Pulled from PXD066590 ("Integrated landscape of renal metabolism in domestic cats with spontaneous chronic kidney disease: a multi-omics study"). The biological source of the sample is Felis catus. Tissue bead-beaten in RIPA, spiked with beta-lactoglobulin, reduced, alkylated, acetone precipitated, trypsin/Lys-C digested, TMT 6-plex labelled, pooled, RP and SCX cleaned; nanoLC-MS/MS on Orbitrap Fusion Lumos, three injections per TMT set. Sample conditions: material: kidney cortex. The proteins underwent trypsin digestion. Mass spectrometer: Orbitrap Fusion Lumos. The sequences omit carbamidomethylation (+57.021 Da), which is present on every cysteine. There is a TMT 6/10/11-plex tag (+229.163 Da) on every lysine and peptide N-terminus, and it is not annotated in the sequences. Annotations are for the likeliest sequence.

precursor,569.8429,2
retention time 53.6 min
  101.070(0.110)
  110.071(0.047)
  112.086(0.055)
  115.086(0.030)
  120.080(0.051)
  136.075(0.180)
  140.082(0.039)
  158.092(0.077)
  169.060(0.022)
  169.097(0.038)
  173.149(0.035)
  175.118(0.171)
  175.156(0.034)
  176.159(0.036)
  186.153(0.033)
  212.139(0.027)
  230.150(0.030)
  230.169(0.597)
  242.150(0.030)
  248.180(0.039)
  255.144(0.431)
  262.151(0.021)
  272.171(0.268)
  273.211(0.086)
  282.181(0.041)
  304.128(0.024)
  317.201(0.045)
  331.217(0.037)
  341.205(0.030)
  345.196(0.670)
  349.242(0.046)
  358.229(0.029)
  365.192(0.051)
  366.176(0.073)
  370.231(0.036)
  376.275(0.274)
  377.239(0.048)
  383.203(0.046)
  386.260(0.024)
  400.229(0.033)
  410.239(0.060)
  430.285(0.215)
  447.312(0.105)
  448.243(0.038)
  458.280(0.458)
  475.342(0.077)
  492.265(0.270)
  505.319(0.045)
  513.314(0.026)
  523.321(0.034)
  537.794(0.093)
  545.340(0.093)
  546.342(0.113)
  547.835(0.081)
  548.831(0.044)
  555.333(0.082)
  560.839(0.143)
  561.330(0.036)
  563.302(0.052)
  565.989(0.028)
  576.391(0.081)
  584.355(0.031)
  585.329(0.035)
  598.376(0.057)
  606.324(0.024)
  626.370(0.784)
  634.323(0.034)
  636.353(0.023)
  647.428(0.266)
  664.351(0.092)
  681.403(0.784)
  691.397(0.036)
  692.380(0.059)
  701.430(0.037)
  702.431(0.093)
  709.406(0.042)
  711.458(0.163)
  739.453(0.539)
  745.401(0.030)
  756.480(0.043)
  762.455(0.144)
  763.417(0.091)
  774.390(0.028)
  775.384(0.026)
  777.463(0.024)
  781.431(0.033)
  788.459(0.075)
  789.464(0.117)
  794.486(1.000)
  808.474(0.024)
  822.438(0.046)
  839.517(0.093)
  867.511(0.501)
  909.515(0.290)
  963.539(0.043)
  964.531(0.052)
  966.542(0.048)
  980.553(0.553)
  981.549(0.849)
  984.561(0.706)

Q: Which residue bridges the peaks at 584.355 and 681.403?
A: Gap: 97.048 | Match: proline (P) | Residue mass: 97.053

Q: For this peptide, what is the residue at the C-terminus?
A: That is arginine (R).

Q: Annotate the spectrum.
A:
794.486: y7
626.370: b4
681.403: y6
345.196: b1
230.169: tag ion
739.453: b5
867.511: b6
458.280: b2
255.144: y2-NH3
272.171: y2
430.285: a2
175.118: y1
711.458: a5
560.839: p-H2O++
101.070: immonium Q
839.517: a6
555.333: b3
158.092: y1-NH3
410.239: int(PAIQ)
598.376: a4
112.086: immonium R-NH3
383.203: y3-NH3
317.201: a1
282.181: int(LPA)
169.097: int(PA)
561.330: p-NH3++
400.229: y3
584.355: y5
242.150: int(IQ)
341.205: y6++
513.314: y4
777.463: y7-NH3

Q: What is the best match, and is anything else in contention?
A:
1) DLPAIQPR (0.99)

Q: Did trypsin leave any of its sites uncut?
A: None present.

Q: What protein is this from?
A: Pyridoxal phosphate homeostasis protein (PLPBP, A0ABI7ZY91), residues 99 to 106.